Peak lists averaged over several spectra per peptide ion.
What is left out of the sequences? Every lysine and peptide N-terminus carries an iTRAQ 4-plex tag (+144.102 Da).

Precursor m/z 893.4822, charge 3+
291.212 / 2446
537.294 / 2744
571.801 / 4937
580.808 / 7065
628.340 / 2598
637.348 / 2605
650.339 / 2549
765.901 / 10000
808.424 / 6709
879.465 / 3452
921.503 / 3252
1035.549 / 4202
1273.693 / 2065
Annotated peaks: 291.212 y1; 808.424 y6; 921.503 y7; 1035.549 y8; 537.294 b7 2+; 580.808 b8 2+; 1273.693 b9; 637.348 b9 2+; 765.901 b11 2+; 879.465 b13 2+; 571.801 b8-H2O 2+; 628.340 b9-H2O 2+
Best match: KAEDLNNSIQELNINNTSTK
Match probability: 0.90
Calculated mass: 2677.4248 Da | Share of listed intensity explained: 95% | Backbone bonds with an ion: 8 of 19 | Order not shown by the fragments: K1-N7, Q10-E11, N15-T19

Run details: organism=Plasmodium falciparum. Peptide fragmentation: HCD.